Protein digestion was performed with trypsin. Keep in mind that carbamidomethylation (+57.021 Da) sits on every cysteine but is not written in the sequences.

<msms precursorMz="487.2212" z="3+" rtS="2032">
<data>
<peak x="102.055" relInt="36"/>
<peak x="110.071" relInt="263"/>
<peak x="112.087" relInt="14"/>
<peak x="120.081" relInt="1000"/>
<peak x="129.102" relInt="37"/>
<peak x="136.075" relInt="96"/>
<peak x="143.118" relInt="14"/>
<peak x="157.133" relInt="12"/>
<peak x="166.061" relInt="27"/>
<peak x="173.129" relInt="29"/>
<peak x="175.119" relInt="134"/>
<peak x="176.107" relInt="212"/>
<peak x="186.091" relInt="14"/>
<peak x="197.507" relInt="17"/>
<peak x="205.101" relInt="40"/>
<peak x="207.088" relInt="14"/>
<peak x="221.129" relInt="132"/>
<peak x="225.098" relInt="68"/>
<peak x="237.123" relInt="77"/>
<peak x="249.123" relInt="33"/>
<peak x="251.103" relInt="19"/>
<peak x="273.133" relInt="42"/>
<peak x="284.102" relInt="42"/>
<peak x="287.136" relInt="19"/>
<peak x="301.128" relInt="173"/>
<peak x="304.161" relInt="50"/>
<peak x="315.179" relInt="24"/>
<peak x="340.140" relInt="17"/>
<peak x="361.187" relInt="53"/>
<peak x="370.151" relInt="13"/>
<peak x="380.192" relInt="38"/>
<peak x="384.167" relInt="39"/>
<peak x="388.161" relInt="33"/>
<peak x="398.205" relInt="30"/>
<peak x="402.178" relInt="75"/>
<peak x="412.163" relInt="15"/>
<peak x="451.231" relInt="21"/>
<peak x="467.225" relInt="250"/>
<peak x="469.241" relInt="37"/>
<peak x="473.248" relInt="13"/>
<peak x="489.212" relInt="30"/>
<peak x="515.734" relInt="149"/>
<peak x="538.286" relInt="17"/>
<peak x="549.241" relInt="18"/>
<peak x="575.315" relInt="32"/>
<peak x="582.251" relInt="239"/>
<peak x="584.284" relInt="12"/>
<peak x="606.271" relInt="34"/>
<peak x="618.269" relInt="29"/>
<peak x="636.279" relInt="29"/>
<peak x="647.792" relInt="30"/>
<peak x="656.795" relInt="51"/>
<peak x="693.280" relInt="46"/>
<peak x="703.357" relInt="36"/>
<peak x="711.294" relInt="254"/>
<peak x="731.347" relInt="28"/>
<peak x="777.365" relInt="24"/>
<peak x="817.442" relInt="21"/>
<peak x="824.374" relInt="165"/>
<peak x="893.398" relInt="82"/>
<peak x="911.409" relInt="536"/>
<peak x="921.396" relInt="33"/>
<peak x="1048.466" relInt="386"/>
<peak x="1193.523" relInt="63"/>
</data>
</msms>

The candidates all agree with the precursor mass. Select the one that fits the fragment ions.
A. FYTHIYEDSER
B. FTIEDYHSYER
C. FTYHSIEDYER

FTYHSIEDYER, labeled C. A count of matched b and y ions gives 6 for A, 6 for B and 13 for C.

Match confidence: firm
Explained peaks: imm E 102.055 | imm H 110.071 | imm R-NH3 112.087 | imm F 120.081 | imm Y 136.075 | y1 175.119 | int HS-H2O 207.088 | a2 221.129 | int HS 225.098 | b2 249.123 | int YH-CO 273.133 | y2-NH3 287.136 | int YH 301.128 | y2 304.161 | int YHS-H2O 370.151 | int TYH-H2O 384.167 | int YHS 388.161 | int TYH 402.178 | y3 467.225 | int TYHS 489.212 | y8-H2O²⁺ 515.734 | b4 549.241 | y4 582.251 | y9²⁺ 606.271 | b5-H2O 618.269 | b5 636.279 | y10-H2O²⁺ 647.792 | y10²⁺ 656.795 | y5-H2O 693.280 | y5 711.294 | b6-H2O 731.347 | y6 824.374 | y7-H2O 893.398 | y7 911.409 | y8 1048.466 | y9-H2O 1193.523